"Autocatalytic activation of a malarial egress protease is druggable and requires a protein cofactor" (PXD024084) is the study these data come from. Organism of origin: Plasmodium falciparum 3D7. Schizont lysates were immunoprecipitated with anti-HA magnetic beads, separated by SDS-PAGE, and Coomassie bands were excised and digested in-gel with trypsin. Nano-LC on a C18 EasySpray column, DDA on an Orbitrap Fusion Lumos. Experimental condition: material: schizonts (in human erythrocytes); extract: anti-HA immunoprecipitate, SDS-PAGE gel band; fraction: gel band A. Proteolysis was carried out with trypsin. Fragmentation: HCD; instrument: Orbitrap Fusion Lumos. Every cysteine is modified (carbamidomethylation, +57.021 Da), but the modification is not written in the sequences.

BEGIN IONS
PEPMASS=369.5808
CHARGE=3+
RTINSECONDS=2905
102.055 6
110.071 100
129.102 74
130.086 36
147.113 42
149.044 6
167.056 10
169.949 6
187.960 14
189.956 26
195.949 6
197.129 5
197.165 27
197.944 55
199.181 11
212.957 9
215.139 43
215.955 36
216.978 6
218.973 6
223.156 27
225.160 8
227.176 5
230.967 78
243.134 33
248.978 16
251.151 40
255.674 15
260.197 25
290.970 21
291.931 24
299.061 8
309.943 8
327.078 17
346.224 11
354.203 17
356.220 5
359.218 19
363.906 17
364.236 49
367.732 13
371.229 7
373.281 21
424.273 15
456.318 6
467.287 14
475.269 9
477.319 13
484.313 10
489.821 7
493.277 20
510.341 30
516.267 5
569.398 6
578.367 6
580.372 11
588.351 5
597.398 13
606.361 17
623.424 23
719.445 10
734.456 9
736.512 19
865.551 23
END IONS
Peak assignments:
Imm-H 110.071
y1-H2O+ 129.102
internal ILH 364.236
y1+ 147.113
y1-NH3+ 130.086
y4+ 510.341
y2+ 260.197
y5+ 623.424
y7+ 865.551
y3+ 373.281
internal Q(deam)ILH 493.277
b6-NH3++ 359.218
y6+ 736.512
b3-NH3+ 354.203
prec-NH3+++ 363.906
y4++ 255.674
b7++ 424.273
b4-NH3+ 467.287
internal ILHI 477.319
b5+ 597.398
b6++ 367.732
b5-NH3+ 580.372
b4+ 484.313
b6+ 734.456
b2-NH3+ 225.160
b3+ 371.229
y8++ 489.821
a4+ 456.318
a5+ 569.398
internal IQ(deam)I 356.220
Candidates, best first:
#1 KIQ(deam)ILHILK (98%)
PTMs: deamidation on Q3 | Mass error: -1.6 ppm | Bonds covered: 8 of 8 | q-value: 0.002 | Neutral mass: 1105.721 Da